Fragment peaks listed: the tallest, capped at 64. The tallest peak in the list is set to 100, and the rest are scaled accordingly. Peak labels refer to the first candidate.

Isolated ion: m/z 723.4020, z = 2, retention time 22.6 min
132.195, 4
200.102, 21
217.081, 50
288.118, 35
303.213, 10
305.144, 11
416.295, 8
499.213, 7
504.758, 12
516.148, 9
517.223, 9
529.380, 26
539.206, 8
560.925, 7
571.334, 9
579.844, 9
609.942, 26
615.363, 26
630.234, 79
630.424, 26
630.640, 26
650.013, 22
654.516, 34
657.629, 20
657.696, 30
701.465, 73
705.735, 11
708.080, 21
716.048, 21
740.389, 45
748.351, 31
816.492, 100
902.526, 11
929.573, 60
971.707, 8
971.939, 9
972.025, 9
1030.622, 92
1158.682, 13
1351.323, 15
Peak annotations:
| m/z | ion |
|---|---|
| 200.102 | internal-AQ |
| 217.081 | b2 |
| 288.118 | b3 |
| 303.213 | y2 |
| 416.295 | y3 |
| 499.213 | b5-H2O |
| 517.223 | b5 |
| 529.380 | y4 |
| 571.334 | y10-NH3 2+ |
| 579.844 | y10 2+ |
| 615.363 | y11 2+ |
| 630.424 | y5 |
| 701.465 | y6 |
| 816.492 | y7 |
| 929.573 | y8 |
| 1030.622 | y9 |
| 1158.682 | y10 |
Peptide call: TDAQTLDATLIRK (99%)
Modifications: none
Chemical formula: C61H108N18O22
Error: +0.6 ppm
Cleavages seen: 10 of 12
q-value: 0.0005
Measured neutral mass: 1444.789 Da

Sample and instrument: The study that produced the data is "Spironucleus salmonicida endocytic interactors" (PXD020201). Material from Spironucleus salmonicida was analysed. Conditions of this sample: extract: native anti-HA co-immunoprecipitation eluate. For digestion, trypsin was used. What were the spectra measured on? Orbitrap Fusion Lumos.